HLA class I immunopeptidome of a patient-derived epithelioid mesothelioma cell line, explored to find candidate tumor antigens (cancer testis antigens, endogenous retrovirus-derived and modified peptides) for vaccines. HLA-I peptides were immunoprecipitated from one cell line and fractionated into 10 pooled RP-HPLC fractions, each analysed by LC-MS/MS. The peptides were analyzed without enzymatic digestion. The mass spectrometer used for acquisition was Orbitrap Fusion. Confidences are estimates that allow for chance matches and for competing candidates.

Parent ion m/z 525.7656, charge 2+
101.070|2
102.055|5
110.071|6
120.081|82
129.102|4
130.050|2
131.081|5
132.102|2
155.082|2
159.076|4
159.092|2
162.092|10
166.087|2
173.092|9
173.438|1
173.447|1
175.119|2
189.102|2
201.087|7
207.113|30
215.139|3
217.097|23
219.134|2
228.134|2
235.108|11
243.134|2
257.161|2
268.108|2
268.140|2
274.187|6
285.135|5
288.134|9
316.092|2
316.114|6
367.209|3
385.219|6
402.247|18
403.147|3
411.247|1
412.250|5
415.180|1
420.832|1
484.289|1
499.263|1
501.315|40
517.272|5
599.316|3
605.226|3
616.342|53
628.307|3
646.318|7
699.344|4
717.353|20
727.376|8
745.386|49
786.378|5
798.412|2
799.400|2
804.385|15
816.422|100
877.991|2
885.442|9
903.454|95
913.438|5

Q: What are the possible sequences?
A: FSAEDVQRV (99%)

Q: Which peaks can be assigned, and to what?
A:
y7 816.422
y8 903.454
imm(F) 120.081
y5 616.342
y6 745.386
y4 501.315
a2 207.113
b2-H2O 217.097
y3 402.247
b2 235.108
int. AE-CO 173.092
b3-H2O 288.134
y8-H2O 885.442
y6-H2O 727.376
int. AE 201.087
y3-NH3 385.219
y2 274.187
int. AED 316.114
imm(E) 102.055
int. SA-CO 131.081
int. SA 159.076
int. SAED 403.147
y5-NH3 599.316
int. VQ 228.134
imm(Q) 101.070
y2-NH3 257.161
y7-H2O 798.412
y7-NH3 799.400
int. AEDV 415.180
y4-NH3 484.289
int. DVQR 499.263

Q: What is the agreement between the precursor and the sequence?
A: The calculated m/z equals 525.7644; accordingly, the error equals +2.4 ppm.

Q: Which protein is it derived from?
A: tRNA 2'-phosphotransferase 1 (TRPT1, Q86TN4), residues 70 to 78.

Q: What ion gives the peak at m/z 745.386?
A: The signal at m/z 745.386 is annotated y6: the last 6 residues (EDVQRV), charge 1+.

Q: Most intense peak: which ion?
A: m/z 816.422 is labelled y7, which refers to the last 7 residues (AEDVQRV), charge 1+.